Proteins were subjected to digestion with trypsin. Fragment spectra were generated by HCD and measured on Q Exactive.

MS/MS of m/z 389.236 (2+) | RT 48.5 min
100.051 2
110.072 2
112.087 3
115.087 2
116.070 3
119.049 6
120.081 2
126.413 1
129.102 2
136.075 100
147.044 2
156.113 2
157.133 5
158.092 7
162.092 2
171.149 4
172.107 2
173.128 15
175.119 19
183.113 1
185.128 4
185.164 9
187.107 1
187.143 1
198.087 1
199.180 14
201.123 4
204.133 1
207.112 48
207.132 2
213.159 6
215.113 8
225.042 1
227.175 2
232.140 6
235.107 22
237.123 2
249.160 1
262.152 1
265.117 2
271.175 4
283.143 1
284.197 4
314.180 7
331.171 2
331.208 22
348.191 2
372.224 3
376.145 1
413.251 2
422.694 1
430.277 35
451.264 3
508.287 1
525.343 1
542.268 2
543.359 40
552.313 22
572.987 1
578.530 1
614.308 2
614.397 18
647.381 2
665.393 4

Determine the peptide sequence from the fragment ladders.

Neutral precursor mass: 776.457 Da, from m/z 389.236 at charge 2+.

y-ion ladder, read starting at the C-terminus, from H2O plus a proton (19.018):
y1 175.119: +156.101 = R
y2 232.140: +57.021 = G
y3 331.208: +99.068 = V
y4 430.277: +99.069 = V
y5 543.359: +113.082 = L/I
y6 614.397: +71.038 = A
Between the last y ion and the whole peptide (MH+): 163.07 = Y

Reading from the N-terminal end, the b series starts at a proton (1.007):
b2 235.107: +234.100 = a gap that may be A + Y, or F + S, or H + P (this step gives no order)
b3 348.191: +113.084 = L/I

YAIVVGR matches; calculated mass 776.454 Da. The steps do not tell L from I, so the letters chosen there are not shown by the ladders.

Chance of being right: 99%
Labelled peaks: 112.087 = imm. R-NH3 | 136.075 = imm. Y | 157.133 = internal AI-CO | 158.092 = y1-NH3 | 175.119 = y1 | 185.128 = internal AI | 185.164 = internal IV-CO | 207.112 = a2 | 213.159 = internal IV | 215.113 = y2-NH3 | 232.140 = y2 | 235.107 = b2 | 284.197 = internal AIV | 314.180 = y3-NH3 | 331.208 = y3 | 348.191 = b3 | 413.251 = y4-NH3 | 430.277 = y4 | 543.359 = y5 | 614.397 = y6